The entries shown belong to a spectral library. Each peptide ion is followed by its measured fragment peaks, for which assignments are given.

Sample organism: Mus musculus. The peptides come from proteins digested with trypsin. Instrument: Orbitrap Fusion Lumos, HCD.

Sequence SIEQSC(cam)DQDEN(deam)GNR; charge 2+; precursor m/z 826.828
	129.066 | 11
	129.101 | 7
	135.245 | 6
	139.033 | 8
	139.558 | 7
	147.076 | 15
	149.440 | 8
	149.461 | 31
	149.472 | 17
	149.482 | 11
	152.201 | 6
	173.128 | 100 = a2
	173.500 | 46
	175.119 | 14 = y1
	201.122 | 54 = b2
	212.240 | 8
	224.754 | 9
	240.097 | 25 = int EQ-H2O
	258.107 | 24 = int EQ
	327.130 | 16
	330.166 | 23 = b3
	346.182 | 46 = y3
	347.192 | 10
	397.135 | 9
	461.210 | 51 = y4
	466.591 | 9
	590.255 | 40 = y5
	644.722 | 11
	653.243 | 17 = y11-H2O++
	705.283 | 34 = b6
	709.754 | 14
	755.828 | 17
	766.839 | 16
	767.321 | 11
	798.422 | 20
	816.315 | 18 = y7-NH3
	833.336 | 29 = y7
	948.365 | 43 = b8
	1108.397 | 27 = y9
	1195.429 | 72 = y10
	1323.511 | 13
	1452.519 | 13 = y12
Match confidence: 98%